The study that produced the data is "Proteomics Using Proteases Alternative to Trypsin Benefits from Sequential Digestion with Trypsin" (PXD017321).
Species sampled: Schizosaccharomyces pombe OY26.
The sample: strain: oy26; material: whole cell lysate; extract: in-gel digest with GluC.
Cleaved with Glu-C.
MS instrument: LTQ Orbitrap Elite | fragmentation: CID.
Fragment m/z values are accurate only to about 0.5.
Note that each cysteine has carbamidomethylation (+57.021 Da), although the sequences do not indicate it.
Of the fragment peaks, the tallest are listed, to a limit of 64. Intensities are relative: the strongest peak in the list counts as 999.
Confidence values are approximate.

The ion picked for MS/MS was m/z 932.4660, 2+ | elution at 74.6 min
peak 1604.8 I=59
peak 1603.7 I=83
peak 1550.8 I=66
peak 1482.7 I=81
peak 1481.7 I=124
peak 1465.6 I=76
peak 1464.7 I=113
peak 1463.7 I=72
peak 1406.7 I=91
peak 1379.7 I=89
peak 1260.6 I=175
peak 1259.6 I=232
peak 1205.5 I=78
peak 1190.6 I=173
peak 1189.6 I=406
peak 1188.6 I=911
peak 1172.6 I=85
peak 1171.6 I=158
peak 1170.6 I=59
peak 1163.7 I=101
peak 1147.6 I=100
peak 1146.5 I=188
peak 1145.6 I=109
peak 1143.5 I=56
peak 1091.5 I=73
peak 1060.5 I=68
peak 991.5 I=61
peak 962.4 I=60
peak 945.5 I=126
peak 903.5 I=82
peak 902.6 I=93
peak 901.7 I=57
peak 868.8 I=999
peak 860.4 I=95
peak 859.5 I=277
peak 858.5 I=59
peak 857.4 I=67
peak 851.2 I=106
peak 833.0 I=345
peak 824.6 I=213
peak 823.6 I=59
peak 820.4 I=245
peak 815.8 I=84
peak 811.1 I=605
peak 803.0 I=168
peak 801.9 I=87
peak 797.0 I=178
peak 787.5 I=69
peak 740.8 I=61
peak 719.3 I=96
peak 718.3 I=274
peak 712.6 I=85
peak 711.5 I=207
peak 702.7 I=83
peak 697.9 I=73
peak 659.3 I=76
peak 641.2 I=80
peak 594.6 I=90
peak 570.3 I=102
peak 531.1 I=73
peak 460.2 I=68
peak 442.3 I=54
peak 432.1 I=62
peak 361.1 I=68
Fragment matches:
- b7-18, 570.3
- b8-18, 641.2
- b8, 659.3
- y7, 718.3
- y7 13C, 719.3
- y14(2+), 740.8
- b17(2+), 811.1
- y16(2+), 833.0
- y8-17, 857.4
- b18(2+) or y17-18(2+), 859.5
- y17(2+), 868.8
- a11, 962.4
- y10-17, 1091.5
- b12, 1146.5
- b12 13C, 1147.6
- y11-17, 1188.6
- y11-17 13C, 1189.6
- y11, 1205.5
- y12-17, 1259.6
- a15, 1379.7
- y13-17, 1406.7
- y14-17, 1463.7
- b16, 1464.7
- b16 13C, 1465.6
- y15-17, 1550.8
- b17-17, 1603.7
- b17-17 13C, 1604.8
Possible sequences:
- GAAPSGFAPSFRGGFGRPQ, probability 0.99
Theoretical neutral mass: 1862.9176 Da
Bond coverage: 7 of 18
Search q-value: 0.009
Source protein: Small ribosomal subunit protein eS10A (rps1001, O14112)
Position in protein: 126-144
Precursor neutral mass: 1862.917 Da